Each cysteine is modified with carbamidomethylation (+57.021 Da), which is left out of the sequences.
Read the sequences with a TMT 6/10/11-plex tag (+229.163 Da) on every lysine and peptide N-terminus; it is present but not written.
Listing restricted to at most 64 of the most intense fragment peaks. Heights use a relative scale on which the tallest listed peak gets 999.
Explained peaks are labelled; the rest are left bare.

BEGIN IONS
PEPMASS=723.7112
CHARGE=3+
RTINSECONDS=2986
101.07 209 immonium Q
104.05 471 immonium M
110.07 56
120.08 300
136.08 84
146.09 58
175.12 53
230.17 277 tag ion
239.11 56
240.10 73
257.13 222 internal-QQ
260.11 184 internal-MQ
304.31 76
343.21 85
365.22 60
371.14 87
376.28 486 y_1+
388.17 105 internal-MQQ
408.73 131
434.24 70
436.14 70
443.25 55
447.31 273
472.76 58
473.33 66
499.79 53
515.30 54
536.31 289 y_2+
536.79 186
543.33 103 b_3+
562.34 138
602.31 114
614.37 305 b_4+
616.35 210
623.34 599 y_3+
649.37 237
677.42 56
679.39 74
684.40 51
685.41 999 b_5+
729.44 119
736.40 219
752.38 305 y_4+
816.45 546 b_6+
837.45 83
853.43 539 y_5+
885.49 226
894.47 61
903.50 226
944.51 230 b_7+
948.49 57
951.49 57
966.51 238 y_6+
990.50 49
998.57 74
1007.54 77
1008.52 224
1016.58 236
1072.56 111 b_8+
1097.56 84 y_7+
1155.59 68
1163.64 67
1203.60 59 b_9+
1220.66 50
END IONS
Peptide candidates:
1. EIAAAMQQMLTESCK | secure, 99%
Theoretical neutral mass: 2168.1045 Da | Mass error: +3.3 ppm | Protein: E3 ubiquitin-protein ligase LRSAM1 (Lrsam1, A0A8I6AEY5) | Residues: 384-398

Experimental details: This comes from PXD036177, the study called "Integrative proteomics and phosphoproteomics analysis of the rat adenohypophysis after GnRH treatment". The biological source of the sample is Rattus norvegicus. Recorded for this sample: material: adenohypophysis; multiplexed conditions: negative control and GnRH (gonadorelin) treated. enzyme=trypsin. Acquisition: HCD on Q Exactive HF.